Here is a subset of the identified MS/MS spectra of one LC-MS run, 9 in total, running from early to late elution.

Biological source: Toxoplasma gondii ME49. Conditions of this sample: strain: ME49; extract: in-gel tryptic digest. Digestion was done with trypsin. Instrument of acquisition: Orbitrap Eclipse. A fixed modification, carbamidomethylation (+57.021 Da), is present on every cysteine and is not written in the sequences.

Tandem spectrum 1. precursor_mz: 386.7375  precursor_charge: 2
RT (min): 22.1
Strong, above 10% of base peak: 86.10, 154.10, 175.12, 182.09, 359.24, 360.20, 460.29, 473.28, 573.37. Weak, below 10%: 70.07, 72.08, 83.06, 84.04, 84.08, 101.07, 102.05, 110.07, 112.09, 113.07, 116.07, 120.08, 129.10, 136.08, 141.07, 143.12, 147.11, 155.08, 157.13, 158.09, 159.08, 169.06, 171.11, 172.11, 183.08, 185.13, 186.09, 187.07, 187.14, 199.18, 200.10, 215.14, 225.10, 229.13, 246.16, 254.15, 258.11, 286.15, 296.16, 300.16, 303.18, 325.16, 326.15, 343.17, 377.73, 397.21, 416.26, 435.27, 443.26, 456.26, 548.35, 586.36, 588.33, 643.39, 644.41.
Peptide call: QAITLAR
Match probability: 99%
Intensity explained: 53%; Source protein: Delta-aminolevulinic acid dehydratase (PBGS, S8F7E9)
Assignments: 86.10 L/I immonium, 175.12 y1, 460.29 y4, 573.37 y5, 359.24 y3, 182.09 b2-H2O, 84.04 Q-NH3 immonium, 377.73 parent-H2O²⁺, 246.16 y2, 157.13 AI-CO internal, 158.09 y1-NH3, 229.13 y2-NH3, 644.41 y6, 187.14 IT-CO internal, 215.14 IT internal, 172.11 a2, 185.13 AI internal, 101.07 a1, 112.09 R-NH3 immonium, 200.10 b2, 443.26 y4-NH3, 397.21 b4-NH3, 183.08 b2-NH3, 296.16 b3-NH3
Probably co-isolated: DALIGQR, charge 2, m/z 386.72; its peaks: 187.07 b2, 300.16 b3, 303.18 y2, 360.20 y3, 473.28 y4, 586.36 y5

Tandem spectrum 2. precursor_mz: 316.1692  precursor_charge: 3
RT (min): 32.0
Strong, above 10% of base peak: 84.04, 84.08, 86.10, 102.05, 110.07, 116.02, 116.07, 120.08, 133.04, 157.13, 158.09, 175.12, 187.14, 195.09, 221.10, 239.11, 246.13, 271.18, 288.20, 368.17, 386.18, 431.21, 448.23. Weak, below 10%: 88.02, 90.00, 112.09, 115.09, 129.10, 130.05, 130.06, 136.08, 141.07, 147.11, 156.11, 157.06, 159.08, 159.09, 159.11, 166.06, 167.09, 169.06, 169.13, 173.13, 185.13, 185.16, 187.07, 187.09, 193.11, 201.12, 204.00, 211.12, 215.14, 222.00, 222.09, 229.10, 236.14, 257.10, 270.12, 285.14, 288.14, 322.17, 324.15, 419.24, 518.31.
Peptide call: THFLCIR
Match probability: 99%
Intensity explained: 60%; Source protein: Ribosomal protein L37 (RPL37, A0A125YUV2)
Assignments: 86.10 L/I immonium, 239.11 b2, 175.12 y1, 386.18 b3, 288.20 y2, 120.08 F immonium, 448.23 y3, 133.04 C(cam) immonium, 110.07 H immonium, 158.09 y1-NH3, 368.17 b3-H2O, 431.21 y3-NH3, 221.10 b2-H2O, 271.18 y2-NH3, 285.14 HF internal, 112.09 R-NH3 immonium, 211.12 a2

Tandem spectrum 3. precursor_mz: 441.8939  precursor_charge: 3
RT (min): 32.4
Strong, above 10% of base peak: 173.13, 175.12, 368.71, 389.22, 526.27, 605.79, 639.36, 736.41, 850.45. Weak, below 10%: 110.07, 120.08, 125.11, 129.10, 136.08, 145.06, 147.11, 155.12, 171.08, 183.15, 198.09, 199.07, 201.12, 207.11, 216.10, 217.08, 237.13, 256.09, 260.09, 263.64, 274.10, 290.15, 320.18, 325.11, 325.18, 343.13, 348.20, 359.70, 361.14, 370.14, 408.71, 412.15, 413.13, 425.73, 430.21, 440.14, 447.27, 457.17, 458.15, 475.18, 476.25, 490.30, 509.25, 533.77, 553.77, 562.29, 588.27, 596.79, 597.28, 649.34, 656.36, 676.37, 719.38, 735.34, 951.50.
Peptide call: LSGDTNPLHVDR
Match probability: 99%
Intensity explained: 81%; Source protein: MaoC family domain-containing protein (TGME49_229140, A0A125YVZ4)
Assignments: 736.41 y6, 526.27 y4, 175.12 y1, 368.71 y6²⁺, 850.45 y7, 173.13 a2, 389.22 y3, 639.36 y5, 605.79 y11²⁺, 263.64 y4²⁺, 260.09 SGD internal, 110.07 H immonium, 201.12 b2, 290.15 y2, 597.28 y11-NH3²⁺, 951.50 y8, 216.10 TN internal, 361.14 SGDT internal, 476.25 y8²⁺, 145.06 SG internal, 425.73 y7²⁺, 719.38 y6-NH3, 274.10 GDT internal, 256.09 GDT-H2O internal, 237.13 HV internal, 509.25 y4-NH3, 217.08 DT internal, 199.07 DT-H2O internal, 596.79 y11-H2O²⁺, 320.18 y5²⁺, 553.77 y10-NH3²⁺, 359.70 y6-H2O²⁺, 348.20 PLH internal, 533.77 y9²⁺, 198.09 TN-H2O internal, 447.27 PLHV internal

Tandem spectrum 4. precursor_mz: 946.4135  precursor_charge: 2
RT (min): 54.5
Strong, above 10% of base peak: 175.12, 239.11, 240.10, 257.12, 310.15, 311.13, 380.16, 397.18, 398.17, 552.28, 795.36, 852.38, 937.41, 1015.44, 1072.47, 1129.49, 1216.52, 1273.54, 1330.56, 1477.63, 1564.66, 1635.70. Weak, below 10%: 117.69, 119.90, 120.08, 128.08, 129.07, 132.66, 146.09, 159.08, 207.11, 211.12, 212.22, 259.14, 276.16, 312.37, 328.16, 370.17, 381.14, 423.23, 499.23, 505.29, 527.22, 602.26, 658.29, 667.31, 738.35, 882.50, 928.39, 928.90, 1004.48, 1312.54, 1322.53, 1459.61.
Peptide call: QQASFGGSGGYGGADEFTR
Match probability: 99%
Intensity explained: 86%; Source protein: Uncharacterized protein (TGME49_232800, S8EZP4)
Assignments: 1330.56 y14, 937.41 parent-H2O²⁺, 1635.70 y17, 1273.54 y13, 852.38 y8, 1477.63 y15, 1564.66 y16, 1129.49 y11, 240.10 b2-NH3, 1216.52 y12, 552.28 y4, 311.13 b3-NH3, 1072.47 y10, 1015.44 y9, 239.11 b2-H2O, 257.12 b2, 795.36 y7, 310.15 b3-H2O, 397.18 b4-H2O, 398.17 b4-NH3, 175.12 y1, 328.16 b3, 423.23 y3, 129.07 GA internal, 120.08 F immonium, 1322.53 b15-H2O, 1312.54 y14-H2O, 602.26 b6-NH3, 658.29 b7-H2O, 276.16 y2, 259.14 y2-NH3, 159.08 AS internal

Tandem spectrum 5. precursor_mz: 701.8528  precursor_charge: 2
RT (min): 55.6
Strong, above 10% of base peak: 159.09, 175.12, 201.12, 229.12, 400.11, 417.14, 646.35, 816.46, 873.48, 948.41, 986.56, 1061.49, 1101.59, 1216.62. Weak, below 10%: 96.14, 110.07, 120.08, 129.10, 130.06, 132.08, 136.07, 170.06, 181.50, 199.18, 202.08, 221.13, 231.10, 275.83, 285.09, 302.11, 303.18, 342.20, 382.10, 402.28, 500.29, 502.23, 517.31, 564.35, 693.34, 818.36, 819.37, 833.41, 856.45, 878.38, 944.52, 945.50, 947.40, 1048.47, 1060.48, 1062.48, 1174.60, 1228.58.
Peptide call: WDDIGGLEDVKR
Match probability: 99%
Intensity explained: 60%; Source protein: Cell division protein CDC48CY (CDC48CY, A0A125YX45)
Assignments: 873.48 y8, 1101.59 y10, 159.09 W immonium, 417.14 b3, 1216.62 y11, 816.46 y7, 201.12 DI-CO internal, 986.56 y9, 229.12 DI internal, 175.12 y1, 646.35 y5, 402.28 y3, 302.11 b2, 693.34 parent-NH3²⁺, 517.31 y4, 856.45 y8-NH3, 500.29 y4-NH3, 1228.58 b11

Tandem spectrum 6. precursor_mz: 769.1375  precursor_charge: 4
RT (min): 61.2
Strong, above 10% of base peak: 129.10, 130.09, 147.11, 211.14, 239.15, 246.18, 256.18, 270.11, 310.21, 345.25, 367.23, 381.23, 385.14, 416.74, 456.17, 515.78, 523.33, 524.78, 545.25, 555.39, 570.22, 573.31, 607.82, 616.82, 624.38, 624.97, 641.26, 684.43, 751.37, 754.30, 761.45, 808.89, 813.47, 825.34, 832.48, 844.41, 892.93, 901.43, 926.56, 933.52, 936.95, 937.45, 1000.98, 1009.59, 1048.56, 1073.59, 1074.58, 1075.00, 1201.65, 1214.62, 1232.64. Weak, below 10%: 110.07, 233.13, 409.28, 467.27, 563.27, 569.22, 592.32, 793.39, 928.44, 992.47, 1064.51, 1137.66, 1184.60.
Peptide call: VRPGITHATDPSPGDDANAQM[Oxidation]LEEPLVVK
Match probability: 99%
Intensity explained: 89%; Source protein: non-specific serine/threonine protein kinase (ROP33, S8GP43)
Assignments: 1048.56 b10, 524.78 b10²⁺, 616.82 b12²⁺, 555.39 y5, 808.89 b16²⁺, 926.56 y8, 813.47 y7, 844.41 b17²⁺, 1073.59 y9, 607.82 b12-H2O²⁺, 901.43 b18²⁺, 385.14 PGDD internal, 246.18 y2, 684.43 y6, 624.97 b19³⁺, 1232.64 b12, 937.45 b19²⁺ isotope, 381.23 b7²⁺, 570.22 PGDDAN internal, 147.11 y1, 751.37 b15²⁺, 256.18 b2, 936.95 b19²⁺, 1000.98 b20²⁺, 1009.59 y9-CH4SO, 239.15 b2-NH3, 515.78 b10-H2O²⁺, 345.25 y3, 1201.65 y10, 129.10 y1-H2O, 832.48 b8, 1214.62 b12-H2O, 211.14 PL internal, 416.74 b8²⁺, 310.21 PLV internal, 573.31 b11²⁺, 270.11 PGD internal, 761.45 b7, 523.33 b5, 624.38 b6, 130.09 y1-NH3, 456.17 PGDDA internal, 592.32 y10-H2O²⁺, 992.47 b20-NH3²⁺, 569.22 PSPGDD internal, 928.44 b19-NH3²⁺, 467.27 b9²⁺, 110.07 H immonium, 409.28 PLVV internal, 563.27 b17³⁺

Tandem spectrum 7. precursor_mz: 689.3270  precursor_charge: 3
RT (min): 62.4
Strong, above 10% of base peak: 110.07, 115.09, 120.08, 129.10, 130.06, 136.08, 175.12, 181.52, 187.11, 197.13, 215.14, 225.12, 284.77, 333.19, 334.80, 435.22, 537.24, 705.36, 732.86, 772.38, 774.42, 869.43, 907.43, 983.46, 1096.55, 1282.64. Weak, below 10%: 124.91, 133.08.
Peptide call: ELEGPCVGGALNPGSSAHWK
Match probability: 90%
Intensity explained: 56%; Source protein: Transducin beta-like protein TBL1 (TBL1, A0A125YX34)
Assignments: 869.43 y8, 215.14 a2, 435.22 y8²⁺, 110.07 H immonium, 772.38 y7, 129.10 y1-H2O, 983.46 y9, 333.19 y2, 537.24 PGSSAH internal, 1096.55 y10, 225.12 b2-H2O

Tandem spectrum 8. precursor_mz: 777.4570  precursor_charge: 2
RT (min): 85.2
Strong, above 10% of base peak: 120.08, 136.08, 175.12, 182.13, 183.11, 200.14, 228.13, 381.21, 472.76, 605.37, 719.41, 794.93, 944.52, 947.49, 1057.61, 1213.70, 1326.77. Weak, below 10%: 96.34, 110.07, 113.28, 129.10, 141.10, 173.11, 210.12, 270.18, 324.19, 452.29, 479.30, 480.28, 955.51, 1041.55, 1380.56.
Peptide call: QVIGVLPQNPITFK
Match probability: 90%
Intensity explained: 74%; Source protein: ABC transporter transmembrane region domain-containing protein (TGME49_305590, A0A125YR82)
Assignments: 944.52 y8, 1057.61 y9, 1213.70 y11, 200.14 a2, 228.13 b2, 605.37 y5, 1326.77 y12, 381.21 b4-NH3, 120.08 F immonium, 719.41 y6, 472.76 y8²⁺, 210.12 b2-H2O, 270.18 VIG internal, 324.19 b3-NH3, 479.30 b5-H2O, 129.10 y1-H2O, 480.28 b5-NH3

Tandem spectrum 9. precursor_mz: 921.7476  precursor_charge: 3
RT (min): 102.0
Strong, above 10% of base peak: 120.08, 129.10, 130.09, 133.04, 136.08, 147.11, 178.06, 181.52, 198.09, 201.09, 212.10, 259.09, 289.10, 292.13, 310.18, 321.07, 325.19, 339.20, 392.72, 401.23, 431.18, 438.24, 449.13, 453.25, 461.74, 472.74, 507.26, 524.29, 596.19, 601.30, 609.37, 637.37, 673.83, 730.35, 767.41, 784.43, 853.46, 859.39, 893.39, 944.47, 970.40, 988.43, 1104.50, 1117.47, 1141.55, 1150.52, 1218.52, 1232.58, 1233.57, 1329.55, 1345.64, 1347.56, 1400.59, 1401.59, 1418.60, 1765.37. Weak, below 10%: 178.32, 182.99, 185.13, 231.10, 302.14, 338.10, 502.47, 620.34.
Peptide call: NPLQALFCCQIAETEEEEYQYK
Match probability: 99%
Intensity explained: 77%; Source protein: Uncharacterized protein (TGME49_217510, S8G8Y2)
Assignments: 637.37 b6, 1418.60 y11, 1218.52 y9, 784.43 b7, 120.08 F immonium, 1347.56 y10, 988.43 y7, 289.10 CQ internal, 730.35 y5, 1117.47 y8, 601.30 y4, 524.29 b5, 310.18 y2, 944.47 b8, 859.39 y6, 133.04 C(cam) immonium, 449.13 CCQ internal, 325.19 b3, 507.26 b5-NH3, 201.09 AE internal, 136.08 Y immonium, 438.24 y3, 259.09 EE internal, 453.25 b4, 767.41 b7-NH3, 339.20 PLQ internal, 609.37 a6, 1329.55 y10-H2O, 129.10 y1-H2O, 147.11 y1, 1345.64 b11, 212.10 b2, 1401.59 y11-H2O isotope, 1400.59 y11-H2O, 1104.50 b9, 431.18 AETE internal, 292.13 YQ internal, 321.07 CC internal, 130.09 y1-NH3, 620.34 b6-NH3, 302.14 AET internal, 231.10 ET internal, 185.13 AL internal